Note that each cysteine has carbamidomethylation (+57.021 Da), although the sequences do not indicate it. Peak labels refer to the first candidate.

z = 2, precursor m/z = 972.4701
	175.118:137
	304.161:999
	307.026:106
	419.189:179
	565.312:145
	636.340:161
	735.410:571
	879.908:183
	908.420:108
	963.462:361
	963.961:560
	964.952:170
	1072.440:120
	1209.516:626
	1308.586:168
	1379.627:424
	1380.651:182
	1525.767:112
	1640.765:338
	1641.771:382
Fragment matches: 304.161: y2 | 1209.516: y10 | 735.410: b7 | 963.961: precursor-17^2 | 1379.627: y12 | 1641.771: b15 13C | 963.462: precursor-18^2 | 1640.765: b15 | 879.908: y15^2 | 419.189: y3 | 1308.586: y11 | 636.340: b6 | 565.312: b5 | 175.118: y1 | 1525.767: b14 | 908.420: y16^2
Best candidate: KGHEIAVHSISHNDDER
Confidence: 99%
Other candidates: none found
Theoretical neutral mass: 1942.9246 Da
Precursor error: +0.6 ppm
Matched intensity: 90%
Observed mass: 1942.926 Da
Residues whose order the peaks leave open: H3-I5, H8-D14

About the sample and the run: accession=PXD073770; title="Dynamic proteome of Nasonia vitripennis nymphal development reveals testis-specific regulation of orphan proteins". The material is from Nasonia vitripennis. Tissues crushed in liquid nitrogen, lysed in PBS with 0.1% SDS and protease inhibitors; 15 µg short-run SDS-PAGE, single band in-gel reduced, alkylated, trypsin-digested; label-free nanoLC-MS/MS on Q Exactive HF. Protease used: trypsin. Data were collected on Q Exactive HF.